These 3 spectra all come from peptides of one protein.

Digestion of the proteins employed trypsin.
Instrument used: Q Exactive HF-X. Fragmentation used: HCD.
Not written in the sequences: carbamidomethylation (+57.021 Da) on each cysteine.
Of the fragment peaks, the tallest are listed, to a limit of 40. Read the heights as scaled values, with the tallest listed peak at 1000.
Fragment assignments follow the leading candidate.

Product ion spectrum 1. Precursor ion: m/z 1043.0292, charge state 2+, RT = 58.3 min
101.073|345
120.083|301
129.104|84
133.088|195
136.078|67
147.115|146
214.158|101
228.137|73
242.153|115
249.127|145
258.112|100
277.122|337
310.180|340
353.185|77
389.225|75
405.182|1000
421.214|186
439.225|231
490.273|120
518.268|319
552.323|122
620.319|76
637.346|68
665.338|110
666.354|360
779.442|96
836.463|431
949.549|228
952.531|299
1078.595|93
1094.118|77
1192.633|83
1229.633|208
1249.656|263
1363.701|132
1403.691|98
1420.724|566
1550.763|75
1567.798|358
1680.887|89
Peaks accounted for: {"147.12": "y1 +K", "310.18": "y2 +Y", "439.23": "y3 +E", "666.35": "y5 +NI", "779.44": "y6 +L", "836.46": "y7 +G", "949.55": "y8 +L", "1078.60": "y9 +E", "1192.63": "y10 +N", "1249.66": "y11 +G", "1363.70": "y12 +N", "1420.72": "y13 +G", "1567.80": "y14 +F", "1680.89": "y15 +L", "277.12": "b2 +FE", "405.18": "b3 +Q", "518.27": "b4 +L", "665.34": "b5 +F", "129.10": "y1-H2O", "421.21": "y3-H2O", "1403.69": "y13-NH3", "1550.76": "y14-NH3", "249.13": "a2", "490.27": "a4", "637.35": "a5", "214.16": "int(QL-CO)", "228.14": "int(LN)", "242.15": "int(QL)", "258.11": "int(EQ)", "389.23": "int(QLF)", "101.07": "Imm-Q", "120.08": "Imm-F", "136.08": "Imm-Y"}
Leading candidate: FEQLFGNGNELGLNIEYK (prob. 0.99)

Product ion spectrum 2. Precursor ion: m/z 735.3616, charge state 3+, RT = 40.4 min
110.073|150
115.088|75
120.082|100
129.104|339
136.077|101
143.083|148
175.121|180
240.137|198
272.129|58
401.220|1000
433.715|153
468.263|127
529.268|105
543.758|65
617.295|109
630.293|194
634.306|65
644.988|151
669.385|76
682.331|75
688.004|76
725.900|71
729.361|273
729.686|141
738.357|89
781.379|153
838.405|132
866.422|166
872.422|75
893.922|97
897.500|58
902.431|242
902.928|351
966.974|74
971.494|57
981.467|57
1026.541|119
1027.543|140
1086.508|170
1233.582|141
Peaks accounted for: {"175.12": "y1 +R", "401.22": "y3 +PE", "630.29": "y5 +ND", "729.36": "y6 +V", "866.42": "y7 +H", "433.72": "y7++", "1086.51": "y9 +GY", "543.76": "y9++", "1233.58": "y10 +F", "617.30": "y10++", "781.38": "y14++", "838.41": "y15++ +N", "902.93": "y16++ +E", "966.97": "y17++ +K", "644.99": "y17+++", "688.00": "y18+++ +E", "143.08": "b2 +AA", "272.13": "b3 +E", "529.27": "b5 +KE", "872.42": "b9", "971.49": "b10 +V", "738.36": "b14++", "902.43": "b17++ +VND", "682.33": "b7-H2O", "893.92": "b17-NH3++", "115.09": "a2", "729.69": "prec-NH3+++", "110.07": "Imm-H", "120.08": "Imm-F", "136.08": "Imm-Y"}
Leading candidate: AAEKENGATVFGYHVNDPER (prob. 0.99)

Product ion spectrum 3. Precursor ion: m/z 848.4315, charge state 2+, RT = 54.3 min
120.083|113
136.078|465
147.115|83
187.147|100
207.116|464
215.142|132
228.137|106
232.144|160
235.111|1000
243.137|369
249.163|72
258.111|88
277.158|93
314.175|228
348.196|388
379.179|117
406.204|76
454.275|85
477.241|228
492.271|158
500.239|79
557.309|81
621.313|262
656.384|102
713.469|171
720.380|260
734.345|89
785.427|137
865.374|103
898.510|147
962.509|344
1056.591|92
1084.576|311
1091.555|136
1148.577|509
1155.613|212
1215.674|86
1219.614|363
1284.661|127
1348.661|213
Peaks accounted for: {"232.14": "y2 +GR", "379.18": "y3 +M[+15.9949]", "492.27": "y4 +L", "621.31": "y5 +E", "720.38": "y6 +V", "962.51": "y8 +LE", "1091.56": "y9 +E", "1148.58": "y10 +G", "1219.61": "y11 +A", "1348.66": "y12 +E", "235.11": "b2 +AY", "348.20": "b3 +L", "477.24": "b4 +E", "734.35": "b7 +AGE", "557.31": "y5-CH4SO", "656.38": "y6-CH4SO", "785.43": "y7-CH4SO", "898.51": "y8-CH4SO", "1084.58": "y10-CH4SO", "1155.61": "y11-CH4SO", "1284.66": "y12-CH4SO", "207.12": "a2", "215.14": "int(LE-CO)", "243.14": "int(LE)", "249.16": "int(YL-CO)", "258.11": "int(EAG)", "277.16": "int(YL)", "314.18": "int(LEA)", "406.20": "int(YLE)", "136.08": "Imm-Y"}
Leading candidate: AYLEAGELEVELM[+15.9949]GR (prob. 0.99)

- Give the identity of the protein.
  Glucose-1-phosphate thymidylyltransferase (rfbA, A0A2R7ZXY9, Carnobacterium divergens).

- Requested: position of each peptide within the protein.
  FEQLFGNGNELGLNIEYK (61-78), AAEKENGATVFGYHVNDPER (123-142), AYLEAGELEVELMGR (203-217).

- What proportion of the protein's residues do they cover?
  53 of its 290 residues (18%).